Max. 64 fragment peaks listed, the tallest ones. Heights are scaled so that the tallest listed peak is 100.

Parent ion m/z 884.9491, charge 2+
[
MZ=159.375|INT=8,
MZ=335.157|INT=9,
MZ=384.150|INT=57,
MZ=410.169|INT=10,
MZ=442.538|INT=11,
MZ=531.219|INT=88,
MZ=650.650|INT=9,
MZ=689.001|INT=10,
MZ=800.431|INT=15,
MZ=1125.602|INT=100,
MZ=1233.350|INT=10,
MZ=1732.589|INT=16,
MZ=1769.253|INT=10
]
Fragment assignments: b4+ = 384.150, b5+ = 531.219, y7+ = 800.431, y10+ = 1125.602
Putative IDs:
- [-17.0265]-QSANFLPEVPETQLGR [90%]
Calculated mass: 1767.8792 Da
Precursor mass error: +2.5 ppm
Bonds covered: 4 of 15
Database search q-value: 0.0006
Source protein: Dynamin-1-like protein drp-1 (drp-1, Q8WQC9)
Residues: 595-610

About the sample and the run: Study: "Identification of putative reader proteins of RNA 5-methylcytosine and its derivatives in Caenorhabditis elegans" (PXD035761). In terms of species, the sample is from Caenorhabditis elegans. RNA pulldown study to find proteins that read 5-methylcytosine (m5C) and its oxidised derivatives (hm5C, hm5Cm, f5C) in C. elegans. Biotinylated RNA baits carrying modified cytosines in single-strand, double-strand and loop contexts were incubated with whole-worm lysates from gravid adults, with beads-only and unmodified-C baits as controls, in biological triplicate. Recorded for this sample: material: whole worm lysate, RNA bait pulldown; time: gravid adult; medium: NGM plates with E. coli HB101. Digestion was done with trypsin. The mass spectrometer was Q Exactive. The peak lists were processed by MaxQuant, which moves fragments of known charge to their 1+ m/z.